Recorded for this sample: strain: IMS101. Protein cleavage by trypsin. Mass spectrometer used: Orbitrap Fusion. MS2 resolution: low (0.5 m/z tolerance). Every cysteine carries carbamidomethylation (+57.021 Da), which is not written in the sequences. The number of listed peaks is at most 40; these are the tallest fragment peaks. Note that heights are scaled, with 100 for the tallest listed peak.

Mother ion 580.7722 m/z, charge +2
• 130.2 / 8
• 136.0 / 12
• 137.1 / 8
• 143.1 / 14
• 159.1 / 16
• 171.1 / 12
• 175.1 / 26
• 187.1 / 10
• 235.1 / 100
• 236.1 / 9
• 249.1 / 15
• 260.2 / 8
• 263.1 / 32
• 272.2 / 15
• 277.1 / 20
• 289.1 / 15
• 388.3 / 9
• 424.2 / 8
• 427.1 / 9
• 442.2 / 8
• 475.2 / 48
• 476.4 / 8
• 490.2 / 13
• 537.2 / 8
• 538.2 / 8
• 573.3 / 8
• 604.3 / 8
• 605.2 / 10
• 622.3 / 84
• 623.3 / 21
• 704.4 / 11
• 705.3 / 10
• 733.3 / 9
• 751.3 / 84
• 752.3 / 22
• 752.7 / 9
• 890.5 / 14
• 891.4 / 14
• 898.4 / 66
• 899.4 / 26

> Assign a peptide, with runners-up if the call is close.
DFFEFSVNR
Match confidence: 99%

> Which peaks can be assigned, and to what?
175.1  y1
289.1  y2
388.3  y3
475.2  y4
622.3  y5
751.3  y6
898.4  y7
263.1  b2
272.2  y2-NH3
604.3  y5-H2O
605.2  y5-NH3
235.1  a2
476.4  y4 M+1
623.3  y5 M+1
752.3  y6 M+1
899.4  y7 M+1

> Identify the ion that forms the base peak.
The ion a2 gives the peak at m/z 235.1; it corresponds to the first 2 residues (DF), charge 1+, minus CO.

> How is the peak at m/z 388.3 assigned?
The peak at m/z 388.3 belongs to y3, i.e. the last 3 residues (VNR), charge 1+.